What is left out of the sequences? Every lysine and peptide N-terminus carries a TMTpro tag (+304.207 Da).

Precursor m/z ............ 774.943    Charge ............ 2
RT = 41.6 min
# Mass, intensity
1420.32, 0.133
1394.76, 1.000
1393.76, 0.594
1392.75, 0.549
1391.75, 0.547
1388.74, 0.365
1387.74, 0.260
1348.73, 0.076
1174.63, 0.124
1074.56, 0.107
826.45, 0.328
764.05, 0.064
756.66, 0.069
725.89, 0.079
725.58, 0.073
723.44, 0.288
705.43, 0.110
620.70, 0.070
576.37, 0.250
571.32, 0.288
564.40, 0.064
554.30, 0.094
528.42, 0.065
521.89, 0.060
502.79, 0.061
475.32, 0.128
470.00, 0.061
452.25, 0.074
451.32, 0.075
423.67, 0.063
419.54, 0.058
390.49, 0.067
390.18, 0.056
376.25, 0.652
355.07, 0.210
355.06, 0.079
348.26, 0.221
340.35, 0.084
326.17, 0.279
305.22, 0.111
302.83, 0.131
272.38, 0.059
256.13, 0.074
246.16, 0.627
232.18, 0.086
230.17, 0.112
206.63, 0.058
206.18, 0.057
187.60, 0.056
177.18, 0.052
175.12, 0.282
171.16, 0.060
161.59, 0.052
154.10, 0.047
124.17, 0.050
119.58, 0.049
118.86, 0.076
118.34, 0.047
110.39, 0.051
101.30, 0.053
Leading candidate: AVTFPASPVEAR
Posterior probability: 99%
Elemental formula: C64[13C]7H114N16[15N]2O20
Intensity explained: 39%
Cleavages seen: 7 of 11
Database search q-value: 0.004
Protein's organism: Mus musculus
Stretches of unproven order: P5-S7, P8-E10
Annotated peaks:
175.12	y1
246.16	y2
571.32	y5
826.45	y8
1074.56	y10
376.25	b1
475.32	b2
576.37	b3
723.44	b4
554.30	y5-17
705.43	b4-18
348.26	a1
256.13	internal PAS
326.17	internal PVE
452.25	internal PASPV
305.22	cleaved tag

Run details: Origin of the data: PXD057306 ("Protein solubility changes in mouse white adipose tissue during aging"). The sample was taken from Mus musculus. Conditions of this sample: run type: fraction series; material: white adipose tissue; fraction: basic pH reverse phase fraction 34. The protease here was trypsin. The measurements used Q Exactive HF as the mass spectrometer and HCD for fragmentation.